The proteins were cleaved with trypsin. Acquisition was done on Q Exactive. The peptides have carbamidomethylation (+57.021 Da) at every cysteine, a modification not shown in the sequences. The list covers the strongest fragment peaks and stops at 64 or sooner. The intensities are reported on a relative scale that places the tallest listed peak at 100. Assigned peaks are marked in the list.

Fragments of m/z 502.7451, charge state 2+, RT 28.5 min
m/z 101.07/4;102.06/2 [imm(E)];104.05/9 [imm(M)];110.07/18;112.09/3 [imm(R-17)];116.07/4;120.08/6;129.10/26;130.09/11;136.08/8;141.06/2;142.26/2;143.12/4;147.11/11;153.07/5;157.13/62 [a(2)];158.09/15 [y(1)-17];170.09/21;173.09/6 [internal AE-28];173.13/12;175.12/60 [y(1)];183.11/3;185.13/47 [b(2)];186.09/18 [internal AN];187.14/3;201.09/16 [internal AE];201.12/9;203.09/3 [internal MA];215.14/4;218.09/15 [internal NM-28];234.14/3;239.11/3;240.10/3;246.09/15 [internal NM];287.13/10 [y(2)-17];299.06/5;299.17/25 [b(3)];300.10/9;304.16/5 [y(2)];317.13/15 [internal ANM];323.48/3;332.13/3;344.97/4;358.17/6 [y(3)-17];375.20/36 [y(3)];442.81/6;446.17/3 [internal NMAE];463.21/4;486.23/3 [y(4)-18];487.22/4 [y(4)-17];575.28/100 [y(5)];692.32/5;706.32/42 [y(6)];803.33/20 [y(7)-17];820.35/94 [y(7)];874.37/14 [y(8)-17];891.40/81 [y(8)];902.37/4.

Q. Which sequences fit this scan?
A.
- IANMAEAER | 0.99

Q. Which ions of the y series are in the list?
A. y1, y2, y3, y5, y6, y7 and y8.

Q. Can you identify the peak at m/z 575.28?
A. The peak at m/z 575.28 comes from y(5), that is, the last 5 residues (AEAER), charge 1+.

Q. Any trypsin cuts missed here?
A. No.